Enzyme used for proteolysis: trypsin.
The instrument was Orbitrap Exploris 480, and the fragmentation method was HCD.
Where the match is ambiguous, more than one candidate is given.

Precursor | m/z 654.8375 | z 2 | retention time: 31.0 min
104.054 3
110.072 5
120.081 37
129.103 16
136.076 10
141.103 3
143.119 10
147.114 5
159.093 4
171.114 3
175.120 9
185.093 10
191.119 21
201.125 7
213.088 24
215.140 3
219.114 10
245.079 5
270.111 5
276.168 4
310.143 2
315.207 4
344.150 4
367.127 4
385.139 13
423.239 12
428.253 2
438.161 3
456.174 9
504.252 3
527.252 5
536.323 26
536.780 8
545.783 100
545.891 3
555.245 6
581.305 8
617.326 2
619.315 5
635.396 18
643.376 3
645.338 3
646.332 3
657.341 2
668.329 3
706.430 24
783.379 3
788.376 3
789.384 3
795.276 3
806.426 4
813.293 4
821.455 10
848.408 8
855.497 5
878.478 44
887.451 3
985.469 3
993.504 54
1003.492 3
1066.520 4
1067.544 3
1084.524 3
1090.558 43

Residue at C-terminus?
Arginine, written R.

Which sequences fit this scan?
1) FAPDGDAVLFTR, probability 99%

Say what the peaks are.
545.78 = y(10) 2+ | 993.50 = y(9) | 878.48 = y(8) | 1090.56 = y(10) | 120.08 = imm F | 536.32 = y(4) | 706.43 = y(6) | 213.09 = PD internal | 191.12 = a(2) | 635.40 = y(5) | 385.14 = PDGD internal | 423.24 = y(3) | 185.09 = PD-CO internal | 143.12 = AV-CO internal | 219.11 = b(2) | 821.46 = y(7) | 175.12 = y(1) | 456.17 = PDGDA internal | 581.31 = y(11) 2+ | 536.78 = y(10)-H2O 2+ | 555.25 = PDGDAV internal | 270.11 = PDG internal | 276.17 = y(2) | 171.11 = AV internal

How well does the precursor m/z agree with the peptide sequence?
The computed m/z is 654.8328; the error is therefore +7.2 ppm.

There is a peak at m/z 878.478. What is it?
The peak at m/z 878.478 comes from y(8), that is, the last 8 residues (GDAVLFTR), charge 1+.

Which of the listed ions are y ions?
y1, y2, y3, y4, y5, y6, y7, y8, y9, y10 and y11.